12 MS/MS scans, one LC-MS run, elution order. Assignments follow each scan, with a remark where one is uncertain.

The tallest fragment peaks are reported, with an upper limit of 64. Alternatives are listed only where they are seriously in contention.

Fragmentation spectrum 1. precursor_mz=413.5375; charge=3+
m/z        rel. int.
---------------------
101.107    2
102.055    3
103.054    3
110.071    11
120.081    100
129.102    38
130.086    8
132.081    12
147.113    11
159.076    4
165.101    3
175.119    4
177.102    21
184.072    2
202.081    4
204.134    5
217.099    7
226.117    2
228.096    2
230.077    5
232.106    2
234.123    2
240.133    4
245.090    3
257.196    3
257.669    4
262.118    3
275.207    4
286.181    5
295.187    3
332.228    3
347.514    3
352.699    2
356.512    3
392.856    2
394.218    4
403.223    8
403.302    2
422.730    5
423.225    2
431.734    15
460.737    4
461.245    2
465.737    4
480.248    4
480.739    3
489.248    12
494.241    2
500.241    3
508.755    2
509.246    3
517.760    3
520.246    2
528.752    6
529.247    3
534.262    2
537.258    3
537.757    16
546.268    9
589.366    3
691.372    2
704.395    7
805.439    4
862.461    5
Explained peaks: 120.081 = imm(F), 129.102 = y1-H2O, 431.734 = y7²⁺, 489.248 = y8²⁺, 147.113 = y1, 546.268 = y9²⁺, 403.223 = y6²⁺, 130.086 = y1-NH3, 704.395 = y5, 230.077 = internal-ND, 286.181 = y4-H2O²⁺, 422.730 = y7-H2O²⁺, 862.461 = y7, 275.207 = y2, 202.081 = internal-ND-CO, 805.439 = y6, 394.218 = y6-H2O²⁺, 159.076 = internal-GT, 589.366 = y4, 245.090 = b2-NH3, 262.118 = b2, 257.196 = y2-H2O, 537.258 = y9-H2O²⁺, 480.739 = y8-NH3²⁺, 295.187 = y4²⁺, 423.225 = y7-NH3²⁺, 234.123 = a2, 403.302 = y3, 352.699 = y5²⁺, 101.107 = imm(K)
Call: FNDGTDE(+57.02)KKK - uncertain / FNDGTDEK(+57.02)KK - outside chance
Same sequence; the site is what is uncertain.

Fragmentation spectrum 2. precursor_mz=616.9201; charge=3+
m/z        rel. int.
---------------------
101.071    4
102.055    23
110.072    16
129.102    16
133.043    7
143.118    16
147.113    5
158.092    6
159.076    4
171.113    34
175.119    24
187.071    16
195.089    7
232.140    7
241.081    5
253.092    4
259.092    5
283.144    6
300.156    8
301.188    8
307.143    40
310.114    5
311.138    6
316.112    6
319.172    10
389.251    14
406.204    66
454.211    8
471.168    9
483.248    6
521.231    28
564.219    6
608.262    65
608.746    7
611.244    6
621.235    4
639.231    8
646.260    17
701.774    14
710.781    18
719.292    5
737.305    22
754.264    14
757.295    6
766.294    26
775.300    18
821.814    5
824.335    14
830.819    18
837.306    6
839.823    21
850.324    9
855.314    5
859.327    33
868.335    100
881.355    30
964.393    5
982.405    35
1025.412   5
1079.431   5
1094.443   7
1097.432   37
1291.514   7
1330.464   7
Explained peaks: 868.335 = y17²⁺, 406.204 = y4, 608.262 = y6, 1097.432 = y11, 982.405 = y10, 171.113 = b2, 859.327 = y17-H2O²⁺, 881.355 = y9, 521.231 = y5, 766.294 = y15-H2O²⁺, 175.119 = y1, 102.055 = imm(E), 737.305 = y7, 839.823 = y16²⁺, 710.781 = y14²⁺, 775.300 = y15²⁺, 830.819 = y16-H2O²⁺, 646.260 = y13²⁺, 110.072 = imm(H), 187.071 = internal-GQ(+0.98), 143.118 = a2, 824.335 = y8, 701.774 = y14-H2O²⁺, 319.172 = y3, 850.324 = b8-NH3, 300.156 = b3, 195.089 = y4-NH3²⁺, 1291.514 = y13, 232.140 = y2, 1094.443 = b11-H2O, 608.746 = y12-H2O²⁺, 611.244 = parent-NH3³⁺, 158.092 = y1-NH3, 316.112 = internal-GQ(+0.98)E, 259.092 = internal-Q(+0.98)E, 719.292 = y7-H2O, 310.114 = internal-GHD, 1025.412 = b10, 964.393 = y10-H2O, 241.081 = internal-Q(+0.98)E-H2O, 1079.431 = y11-H2O, 253.092 = internal-HD, 159.076 = internal-TG
Call: LGQ(+0.98)EEGHDTGSESDSSGR - secure

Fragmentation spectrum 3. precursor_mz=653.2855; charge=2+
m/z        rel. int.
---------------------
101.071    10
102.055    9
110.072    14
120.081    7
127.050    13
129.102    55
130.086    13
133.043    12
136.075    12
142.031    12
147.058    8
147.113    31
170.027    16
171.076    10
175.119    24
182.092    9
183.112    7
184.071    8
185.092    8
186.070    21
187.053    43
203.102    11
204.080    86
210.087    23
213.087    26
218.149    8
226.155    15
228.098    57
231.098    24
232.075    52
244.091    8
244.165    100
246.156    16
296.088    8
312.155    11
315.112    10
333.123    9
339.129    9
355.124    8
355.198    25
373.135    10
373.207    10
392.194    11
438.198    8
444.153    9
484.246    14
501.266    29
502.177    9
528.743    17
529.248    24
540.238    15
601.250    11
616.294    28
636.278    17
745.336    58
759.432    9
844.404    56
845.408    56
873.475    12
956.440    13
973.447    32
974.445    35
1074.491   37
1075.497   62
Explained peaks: 244.165 = y2, 204.080 = a2, 745.336 = y6, 845.408 = y7 13C, 844.404 = y7, 129.102 = y1-H2O, 232.075 = b2, 1074.491 = y9, 974.445 = y8 13C, 973.447 = y8, 147.113 = y1, 501.266 = y4, 616.294 = y5, 213.087 = internal-TE-H2O, 355.198 = y3-H2O, 231.098 = internal-TE, 528.743 = y9-H2O²⁺, 226.155 = y2-H2O, 130.086 = y1-NH3, 203.102 = internal-TE-CO, 101.071 = imm(Q), 373.207 = y3, 373.135 = internal-EDQ, 315.112 = b3-H2O, 502.177 = internal-EDQE, 102.055 = imm(E), 444.153 = b4-H2O, 333.123 = b3, 355.124 = internal-EDQ-H2O, 244.091 = internal-DQ
Call: GC(+71.04)TEVEDQEPK - favoured

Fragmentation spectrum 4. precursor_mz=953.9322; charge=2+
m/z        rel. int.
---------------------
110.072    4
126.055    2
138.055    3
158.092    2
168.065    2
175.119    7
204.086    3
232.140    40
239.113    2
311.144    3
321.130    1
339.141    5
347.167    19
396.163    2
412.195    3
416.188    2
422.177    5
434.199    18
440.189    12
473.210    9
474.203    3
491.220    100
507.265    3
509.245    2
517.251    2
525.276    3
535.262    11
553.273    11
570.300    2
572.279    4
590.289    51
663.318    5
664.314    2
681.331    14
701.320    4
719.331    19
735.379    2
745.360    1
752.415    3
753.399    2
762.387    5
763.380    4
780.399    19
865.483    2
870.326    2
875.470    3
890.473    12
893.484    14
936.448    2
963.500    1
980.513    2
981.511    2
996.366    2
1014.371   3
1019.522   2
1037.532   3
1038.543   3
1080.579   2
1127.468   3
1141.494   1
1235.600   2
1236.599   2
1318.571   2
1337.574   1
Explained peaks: 491.220 = y5, 590.289 = y6, 232.140 = y2, 780.399 = b8, 719.331 = y7, 347.167 = y3, 434.199 = y4, 681.331 = b7, 893.484 = b9, 440.189 = b5, 535.262 = b6-H2O, 553.273 = b6, 473.210 = y5-H2O, 175.119 = y1, 422.177 = b5-H2O, 762.387 = b8-H2O, 339.141 = b4, 663.318 = b7-H2O, 763.380 = b8-NH3, 701.320 = y7-H2O, 110.072 = imm(H), 572.279 = y6-H2O, 525.276 = a6, 1014.371 = y10, 311.144 = a4, 1127.468 = y11, 412.195 = a5, 875.470 = b9-H2O, 1038.543 = b11 13C, 1037.532 = b11, 870.326 = y8, 981.511 = b10 13C, 980.513 = b10, 416.188 = y4-H2O, 1019.522 = b11-H2O, 865.483 = a9, 996.366 = y10-H2O, 158.092 = y1-NH3, 239.113 = internal-HT, 1337.574 = y13-NH3, 321.130 = b4-H2O
Call: GGSHTIQVISGC(+47.98)EVGSDGR - probable

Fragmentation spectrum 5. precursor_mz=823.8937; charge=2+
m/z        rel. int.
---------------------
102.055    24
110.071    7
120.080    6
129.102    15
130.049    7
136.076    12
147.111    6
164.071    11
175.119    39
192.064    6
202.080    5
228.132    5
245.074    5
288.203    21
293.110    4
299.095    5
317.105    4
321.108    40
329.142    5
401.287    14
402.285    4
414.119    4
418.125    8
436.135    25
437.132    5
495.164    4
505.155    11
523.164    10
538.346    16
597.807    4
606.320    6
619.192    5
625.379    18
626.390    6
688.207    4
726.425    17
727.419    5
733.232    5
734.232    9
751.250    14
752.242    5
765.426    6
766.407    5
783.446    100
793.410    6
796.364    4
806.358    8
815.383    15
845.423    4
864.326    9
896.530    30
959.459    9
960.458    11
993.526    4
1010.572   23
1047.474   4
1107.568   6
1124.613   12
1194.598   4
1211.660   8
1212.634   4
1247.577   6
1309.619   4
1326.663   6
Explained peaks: 783.446 = y7, 321.108 = b2, 175.119 = y1, 896.530 = y8, 436.135 = b3, 102.055 = imm(E), 1010.572 = y9, 288.203 = y2, 625.379 = y5, 726.425 = y6, 538.346 = y4, 815.383 = parent-NH3²⁺, 401.287 = y3, 751.250 = b6, 1124.613 = y10, 136.076 = imm(Y), 505.155 = b4-H2O, 164.071 = a1, 523.164 = b4, 734.232 = b6-NH3, 418.125 = b3-H2O, 110.071 = imm(H), 1326.663 = y12, 192.064 = b1, 202.080 = internal-SN, 228.132 = internal-NL, 293.110 = a2
Call: (+27.99)-YEDSNNLGTSHLLR - probable

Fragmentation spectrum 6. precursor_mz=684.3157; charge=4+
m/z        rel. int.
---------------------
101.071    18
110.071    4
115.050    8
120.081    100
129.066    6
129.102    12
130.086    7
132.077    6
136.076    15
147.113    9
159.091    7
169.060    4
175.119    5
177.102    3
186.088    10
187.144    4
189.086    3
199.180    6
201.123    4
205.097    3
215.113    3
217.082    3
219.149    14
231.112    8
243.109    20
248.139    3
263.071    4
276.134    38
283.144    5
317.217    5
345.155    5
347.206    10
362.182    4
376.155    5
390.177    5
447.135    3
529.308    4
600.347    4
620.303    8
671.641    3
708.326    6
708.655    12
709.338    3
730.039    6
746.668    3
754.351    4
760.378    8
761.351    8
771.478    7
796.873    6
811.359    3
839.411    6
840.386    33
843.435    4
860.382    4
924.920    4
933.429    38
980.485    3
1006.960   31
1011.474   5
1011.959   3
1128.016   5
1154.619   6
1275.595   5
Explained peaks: -
Call: no confident match

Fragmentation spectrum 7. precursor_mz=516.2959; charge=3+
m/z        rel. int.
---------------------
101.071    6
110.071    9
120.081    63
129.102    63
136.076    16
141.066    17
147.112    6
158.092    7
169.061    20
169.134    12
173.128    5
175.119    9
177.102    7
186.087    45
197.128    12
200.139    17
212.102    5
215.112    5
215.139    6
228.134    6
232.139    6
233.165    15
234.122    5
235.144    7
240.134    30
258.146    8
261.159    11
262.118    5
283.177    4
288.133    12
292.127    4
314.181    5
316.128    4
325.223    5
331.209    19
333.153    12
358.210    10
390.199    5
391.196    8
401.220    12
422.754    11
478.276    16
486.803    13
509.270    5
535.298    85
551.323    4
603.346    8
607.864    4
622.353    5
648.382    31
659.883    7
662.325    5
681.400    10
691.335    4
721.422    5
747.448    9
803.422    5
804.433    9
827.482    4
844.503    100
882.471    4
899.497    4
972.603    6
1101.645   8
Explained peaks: -
Call: not identified

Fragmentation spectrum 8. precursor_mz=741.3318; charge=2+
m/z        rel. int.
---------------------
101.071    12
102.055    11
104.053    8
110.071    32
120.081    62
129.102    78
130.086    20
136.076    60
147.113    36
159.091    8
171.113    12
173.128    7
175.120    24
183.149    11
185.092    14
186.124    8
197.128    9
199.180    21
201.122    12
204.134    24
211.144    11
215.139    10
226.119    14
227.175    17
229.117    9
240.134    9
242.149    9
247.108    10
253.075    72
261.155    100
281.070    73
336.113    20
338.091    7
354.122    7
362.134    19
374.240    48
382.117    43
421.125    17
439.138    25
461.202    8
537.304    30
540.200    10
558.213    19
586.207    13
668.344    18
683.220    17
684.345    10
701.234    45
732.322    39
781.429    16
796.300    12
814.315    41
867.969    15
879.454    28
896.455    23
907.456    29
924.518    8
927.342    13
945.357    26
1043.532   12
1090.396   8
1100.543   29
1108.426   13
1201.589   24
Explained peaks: 261.155 = y3, 129.102 = y1-H2O, 281.070 = b2, 253.075 = a2, 120.081 = imm(F), 136.076 = imm(Y), 374.240 = y4, 701.234 = b6, 382.117 = b3, 814.315 = b7, 732.322 = parent-H2O²⁺, 147.113 = y1, 110.071 = imm(H), 537.304 = y5, 1100.543 = y10, 945.357 = b8, 439.138 = b4, 204.134 = y2, 1201.589 = y11, 896.455 = y8, 130.086 = y1-NH3, 558.213 = a5, 668.344 = y6, 421.125 = b4-H2O, 683.220 = b6-H2O, 781.429 = y7, 927.342 = b8-H2O, 586.207 = b5, 1108.426 = b9, 796.300 = b7-H2O, 171.113 = internal-IG, 201.122 = internal-DL-CO, 229.117 = internal-DL, 104.053 = imm(M), 186.124 = y2-H2O, 354.122 = a3
Call: C(+39.99)HTGFDLMYIGGK - favoured

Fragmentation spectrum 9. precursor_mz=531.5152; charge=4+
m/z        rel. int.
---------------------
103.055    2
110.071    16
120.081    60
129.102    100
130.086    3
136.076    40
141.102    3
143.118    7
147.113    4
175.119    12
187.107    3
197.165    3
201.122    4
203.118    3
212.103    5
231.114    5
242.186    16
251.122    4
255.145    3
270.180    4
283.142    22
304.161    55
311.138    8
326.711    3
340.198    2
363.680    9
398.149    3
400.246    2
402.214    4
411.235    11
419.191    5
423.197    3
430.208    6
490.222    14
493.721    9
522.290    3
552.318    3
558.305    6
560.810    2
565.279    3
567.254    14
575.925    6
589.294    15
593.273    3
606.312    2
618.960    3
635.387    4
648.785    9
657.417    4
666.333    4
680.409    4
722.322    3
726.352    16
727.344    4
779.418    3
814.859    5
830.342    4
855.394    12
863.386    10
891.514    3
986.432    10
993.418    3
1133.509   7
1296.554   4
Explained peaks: 129.102 = a1, 120.081 = imm(F), 304.161 = y2, 136.076 = imm(Y), 283.142 = internal-PGGA, 110.071 = imm(H), 242.186 = a2, 726.352 = y6, 589.294 = y5, 490.222 = y4, 567.254 = y9²⁺, 175.119 = y1, 855.394 = y7, 863.386 = y15²⁺, 986.432 = y8, 493.721 = y8²⁺, 363.680 = y6²⁺, 648.785 = y10²⁺, 311.138 = internal-FY, 1133.509 = y9, 575.925 = y15³⁺, 430.208 = internal-PGGAF, 419.191 = y3, 212.103 = internal-PGG, 814.859 = y14²⁺, 270.180 = b2, 1296.554 = y10, 680.409 = b7, 423.197 = internal-HVAD, 722.322 = y11²⁺, 593.273 = internal-PGGAFY, 398.149 = internal-MEH, 340.198 = internal-KPGG
Call: (+57.02)-VLKPGGAFYFMEHVADER - favoured

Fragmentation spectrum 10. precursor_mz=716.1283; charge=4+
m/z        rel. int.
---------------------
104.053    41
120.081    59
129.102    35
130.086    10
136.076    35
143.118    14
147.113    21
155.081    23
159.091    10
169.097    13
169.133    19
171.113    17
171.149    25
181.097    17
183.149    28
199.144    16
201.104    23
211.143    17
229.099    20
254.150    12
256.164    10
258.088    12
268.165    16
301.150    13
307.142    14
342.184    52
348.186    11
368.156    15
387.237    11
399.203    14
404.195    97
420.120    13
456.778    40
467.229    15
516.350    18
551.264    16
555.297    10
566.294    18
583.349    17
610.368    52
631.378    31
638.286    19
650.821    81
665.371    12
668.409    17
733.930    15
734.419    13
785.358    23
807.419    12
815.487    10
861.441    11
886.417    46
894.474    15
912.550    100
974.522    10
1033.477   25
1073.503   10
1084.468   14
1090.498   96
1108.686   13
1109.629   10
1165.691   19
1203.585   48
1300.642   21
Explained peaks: 912.550 = y9, 120.081 = imm(F), 104.053 = imm(M), 456.778 = y9²⁺, 129.102 = y1-H2O, 136.076 = imm(Y), 631.378 = y6, 171.149 = a2, 147.113 = y1, 1165.691 = y12, 566.294 = b5, 516.350 = y5, 583.349 = y12²⁺, 668.409 = y14²⁺, 268.165 = internal-IGP, 199.144 = b2, 733.930 = y15²⁺, 467.229 = internal-VGYF, 1084.468 = b10, 1108.686 = y11, 420.120 = internal-SGC(+57.02)D, 665.371 = b6, 254.150 = internal-GPV, 130.086 = y1-NH3, 815.487 = y8, 256.164 = b3
Call: VVGYFVSGC(+57.02)DPTIMGIGPVPAIN(+0.98)GALKK - secure

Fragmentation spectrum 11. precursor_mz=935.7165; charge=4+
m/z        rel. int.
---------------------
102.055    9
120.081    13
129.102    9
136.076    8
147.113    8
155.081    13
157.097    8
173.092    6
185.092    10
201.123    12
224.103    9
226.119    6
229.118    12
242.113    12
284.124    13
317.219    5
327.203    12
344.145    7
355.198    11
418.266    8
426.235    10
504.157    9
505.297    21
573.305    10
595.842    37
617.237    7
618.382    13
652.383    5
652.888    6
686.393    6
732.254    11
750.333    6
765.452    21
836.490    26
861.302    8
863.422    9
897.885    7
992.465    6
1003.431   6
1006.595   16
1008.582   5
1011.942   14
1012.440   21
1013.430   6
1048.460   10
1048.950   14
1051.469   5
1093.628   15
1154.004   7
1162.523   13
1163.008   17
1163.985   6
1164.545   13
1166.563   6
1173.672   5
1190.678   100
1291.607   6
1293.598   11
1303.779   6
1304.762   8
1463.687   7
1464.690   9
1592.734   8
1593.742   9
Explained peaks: 1190.678 = y12, 595.842 = y12²⁺, 836.490 = y8, 505.297 = y5, 765.452 = y7, 1006.595 = y10, 1093.628 = y11, 1164.545 = b10, 618.382 = y6, 284.124 = b3-H2O, 155.081 = b2-H2O, 120.081 = imm(F), 201.123 = y4-NH3²⁺, 242.113 = internal-PSG, 229.118 = internal-DI, 355.198 = internal-LPSG, 1293.598 = b11, 185.092 = internal-PS, 573.305 = internal-PSGLAF, 1048.460 = b19²⁺, 426.235 = internal-PSGLA, 224.103 = internal-PSG-H2O, 129.102 = y1-H2O, 102.055 = imm(E), 1464.690 = b13 13C, 1593.742 = b14 13C, 157.097 = internal-PS-CO, 1592.734 = b14, 418.266 = y4, 147.113 = y1, 1154.004 = b21-NH3²⁺, 1463.687 = b13, 344.145 = internal-DID, 226.119 = internal-PQ, 1303.779 = y13, 750.333 = internal-PQNC(+57.02)HL, 173.092 = b2, 652.888 = y13²⁺ 13C, 1051.469 = b9, 317.219 = y3, 652.383 = y13²⁺
Call: ATEPQNC(+57.02)HLIEGLEN(+0.98)GSEDIDILPSGLAFISTGLK - favoured / ATEPQNC(+57.02)HLIEGLENGSEDIDILPSGLAFISTGLK isolated at M+1 - outside chance
A deamidated peptide is hard to tell from a heavier isotope of the unmodified one.

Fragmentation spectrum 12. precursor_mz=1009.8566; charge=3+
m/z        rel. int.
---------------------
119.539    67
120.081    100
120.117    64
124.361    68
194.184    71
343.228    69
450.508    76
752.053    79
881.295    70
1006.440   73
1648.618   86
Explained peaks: -
Call: no reliable match

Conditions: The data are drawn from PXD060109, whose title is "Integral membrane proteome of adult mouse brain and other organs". Origin (species): Mus musculus. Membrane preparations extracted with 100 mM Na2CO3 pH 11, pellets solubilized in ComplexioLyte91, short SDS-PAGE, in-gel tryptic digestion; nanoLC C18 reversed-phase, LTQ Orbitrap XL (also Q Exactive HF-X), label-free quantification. Sample conditions: genotype: wild type; material: lung; extract: integral membrane fraction (carbonate-extracted); time: adult. Digestion was done with trypsin.